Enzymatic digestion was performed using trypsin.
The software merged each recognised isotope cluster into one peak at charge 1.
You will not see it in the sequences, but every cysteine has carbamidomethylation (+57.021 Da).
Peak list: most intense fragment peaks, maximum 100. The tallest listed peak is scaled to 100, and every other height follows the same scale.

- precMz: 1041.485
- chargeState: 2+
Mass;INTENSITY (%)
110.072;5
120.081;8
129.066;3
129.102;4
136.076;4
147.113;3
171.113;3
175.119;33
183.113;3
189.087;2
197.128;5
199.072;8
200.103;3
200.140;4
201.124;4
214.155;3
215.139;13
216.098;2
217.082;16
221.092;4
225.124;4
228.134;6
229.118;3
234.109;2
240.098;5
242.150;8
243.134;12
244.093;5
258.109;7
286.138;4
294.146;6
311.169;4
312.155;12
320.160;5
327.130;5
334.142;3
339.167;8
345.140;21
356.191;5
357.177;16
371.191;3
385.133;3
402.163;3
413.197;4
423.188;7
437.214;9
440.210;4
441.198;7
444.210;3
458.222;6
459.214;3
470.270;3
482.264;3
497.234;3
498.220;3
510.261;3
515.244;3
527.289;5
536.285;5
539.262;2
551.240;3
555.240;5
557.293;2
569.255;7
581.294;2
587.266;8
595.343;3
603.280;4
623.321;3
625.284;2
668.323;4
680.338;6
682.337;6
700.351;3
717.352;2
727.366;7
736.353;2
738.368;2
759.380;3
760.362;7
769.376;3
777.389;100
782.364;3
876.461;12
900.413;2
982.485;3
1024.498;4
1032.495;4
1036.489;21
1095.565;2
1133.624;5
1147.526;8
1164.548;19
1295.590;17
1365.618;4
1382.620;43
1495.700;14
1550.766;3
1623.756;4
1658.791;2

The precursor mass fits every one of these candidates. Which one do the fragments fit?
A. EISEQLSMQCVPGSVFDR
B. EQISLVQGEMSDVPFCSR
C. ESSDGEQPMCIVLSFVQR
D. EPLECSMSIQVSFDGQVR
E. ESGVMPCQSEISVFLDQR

A: EISEQLSMQCVPGSVFDR. Matched b and y ion counts: 17 for A, 5 for B, 2 for C, 2 for D and 2 for E.

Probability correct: 0.99
Ions assigned: 120.08 (imm F); 175.12 (y1); 183.11 (int(IS-H2O)); 189.09 (int(SE-CO)); 197.13 (int(VP)); 199.07 (int(SE-H2O)); 201.12 (int(IS)); 214.16 (int(QL-CO)); 215.14 (a2); 217.08 (int(SE)); 225.12 (b2-H2O); 240.10 (int(EQ-H2O)); 242.15 (int(QL)); 243.13 (b2); 258.11 (int(EQ)); 312.16 (b3-H2O); 327.13 (int(SEQ-H2O)); 345.14 (int(SEQ)); 371.19 (int(EQL)); 437.21 (y3); 441.20 (b4-H2O); 458.22 (int(ISEQ)); 459.21 (b4); 536.29 (y4); 569.26 (b5-H2O); 587.27 (b5); 603.28 (int(PGSVFD)); 623.32 (y5); 680.34 (y6); 682.34 (b6-H2O); 700.35 (b6); 759.38 (y7-H2O); 760.36 (y7-NH3); 769.38 (b7-H2O); 777.39 (y7); 876.46 (y8); 900.41 (b8-H2O); 1036.49 (y9); 1147.53 (y10-NH3); 1164.55 (y10); 1295.59 (y11); 1382.62 (y12); 1495.70 (y13); 1623.76 (y14)